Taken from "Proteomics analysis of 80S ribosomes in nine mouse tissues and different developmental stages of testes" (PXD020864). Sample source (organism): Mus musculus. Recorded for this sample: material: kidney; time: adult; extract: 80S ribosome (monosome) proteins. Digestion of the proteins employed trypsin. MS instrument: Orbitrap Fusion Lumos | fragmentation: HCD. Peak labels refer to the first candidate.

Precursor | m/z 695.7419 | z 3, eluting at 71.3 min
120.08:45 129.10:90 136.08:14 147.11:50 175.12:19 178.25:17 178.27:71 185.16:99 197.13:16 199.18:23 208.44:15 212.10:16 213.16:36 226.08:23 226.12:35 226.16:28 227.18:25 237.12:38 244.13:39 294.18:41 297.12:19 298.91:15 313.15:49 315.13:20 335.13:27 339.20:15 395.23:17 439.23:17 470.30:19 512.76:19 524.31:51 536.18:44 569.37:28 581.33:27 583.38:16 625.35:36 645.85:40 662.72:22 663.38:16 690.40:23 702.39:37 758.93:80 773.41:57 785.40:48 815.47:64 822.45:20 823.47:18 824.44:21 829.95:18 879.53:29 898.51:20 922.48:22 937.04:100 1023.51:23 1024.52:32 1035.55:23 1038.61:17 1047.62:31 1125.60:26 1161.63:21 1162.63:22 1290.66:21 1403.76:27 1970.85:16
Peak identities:
y1: 147.11
y2: 294.18
y3: 395.23
y6: 822.45
y8: 1047.62
y8(2+): 524.31
y9: 1161.63
y9(2+): 581.33
y10: 1290.66
y10(2+): 645.85
y11: 1403.76
y11(2+): 702.39
y12(2+): 758.93
y13(2+): 815.47
y14(2+): 879.53
y15(2+): 937.04
y16(3+): 662.72
b2: 213.16
b5: 569.37
b9: 1038.61
y1-H2O: 129.10
a2: 185.16
IL-CO internal: 199.18
NP internal: 212.10
PK internal: 226.16
IL internal: 227.18
DK internal: 244.13
LDKI internal: 470.30
imm. F: 120.08
y9+i: 1162.63
Best match: VLDKILIENPKQWLTFK [confident, 99%]
Mods: none; Chemical formula: C100H161N23O25; Theoretical neutral mass: 2084.2034 Da; Precursor error: +0.2 ppm; Bonds covered: 13 of 16; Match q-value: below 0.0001; Organism: Mus musculus; Precursor neutral mass: 2084.204 Da